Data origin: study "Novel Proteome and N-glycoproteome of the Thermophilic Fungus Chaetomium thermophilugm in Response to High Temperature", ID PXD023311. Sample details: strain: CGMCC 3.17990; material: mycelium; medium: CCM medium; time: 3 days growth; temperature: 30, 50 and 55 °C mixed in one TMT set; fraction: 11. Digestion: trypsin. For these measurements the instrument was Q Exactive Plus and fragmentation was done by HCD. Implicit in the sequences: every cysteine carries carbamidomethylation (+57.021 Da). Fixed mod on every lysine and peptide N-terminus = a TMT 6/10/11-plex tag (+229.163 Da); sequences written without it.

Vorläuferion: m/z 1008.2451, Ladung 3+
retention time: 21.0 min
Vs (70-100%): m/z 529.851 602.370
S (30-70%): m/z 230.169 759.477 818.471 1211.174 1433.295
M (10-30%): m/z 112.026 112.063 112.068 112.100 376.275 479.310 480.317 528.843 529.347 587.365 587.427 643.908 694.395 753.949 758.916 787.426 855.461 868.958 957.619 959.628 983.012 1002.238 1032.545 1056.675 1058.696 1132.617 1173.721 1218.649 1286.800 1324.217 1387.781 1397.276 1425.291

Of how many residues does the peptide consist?
Peptide length = 19 residues.

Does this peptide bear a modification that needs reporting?
No reportable modification.

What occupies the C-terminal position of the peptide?
Residue: lysine (K).

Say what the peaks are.
376.275: y1
602.370: y3
959.628: y4
480.317: y4 2+
1058.696: y5
529.851: y5 2+
1173.721: y6
587.365: y6 2+
1286.800: y7
643.908: y7 2+
753.949: y9 2+
818.471: y10 2+
1132.617: y16 2+
1218.649: y18 2+
587.427: b1
759.477: b3
957.619: b5
479.310: b5 2+
1056.675: b6
528.843: b6 2+
1387.781: b9
694.395: b9 2+
758.916: b10 2+
787.426: b11 2+
868.958: b12 2+
983.012: b14 2+
1032.545: b15 2+
1211.174: b16 2+
1324.217: b18 2+
1002.238: precursor-H2O 3+
230.169: intact tag
529.347: b6 2+ isotope

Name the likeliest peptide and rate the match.
* KGDVVVSEDEGYLDVKPEK, 90%